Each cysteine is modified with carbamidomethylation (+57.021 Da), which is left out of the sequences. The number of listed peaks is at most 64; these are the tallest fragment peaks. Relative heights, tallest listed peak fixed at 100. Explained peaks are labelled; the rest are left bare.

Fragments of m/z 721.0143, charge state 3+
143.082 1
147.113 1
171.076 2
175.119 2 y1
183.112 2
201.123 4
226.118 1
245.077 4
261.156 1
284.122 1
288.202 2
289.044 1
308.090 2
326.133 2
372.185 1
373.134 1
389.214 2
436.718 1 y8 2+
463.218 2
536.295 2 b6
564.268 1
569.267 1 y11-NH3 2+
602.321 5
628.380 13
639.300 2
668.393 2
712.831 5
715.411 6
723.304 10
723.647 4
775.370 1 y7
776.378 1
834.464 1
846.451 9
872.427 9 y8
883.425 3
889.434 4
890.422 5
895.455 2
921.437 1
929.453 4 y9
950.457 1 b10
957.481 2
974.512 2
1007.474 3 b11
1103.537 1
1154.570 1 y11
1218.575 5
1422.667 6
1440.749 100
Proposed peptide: RGPPGAPGEMGPQGPP(ox)GEPGFR (prob. 0.20); RGPPGAPGEMGPQGPPGEP(ox)GFR (prob. 0.20)
Localization is not certain.
Neutral mass: 2160.021 Da

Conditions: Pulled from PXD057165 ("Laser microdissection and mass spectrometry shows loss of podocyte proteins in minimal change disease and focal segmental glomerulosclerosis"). The sample derives from Homo sapiens. Conditions of this sample: material: kidney glomeruli (laser-microdissected, FFPE biopsy); clinical group: primary focal segmental glomerulosclerosis. Proteolysis: trypsin. Instrument for these spectra: Q Exactive.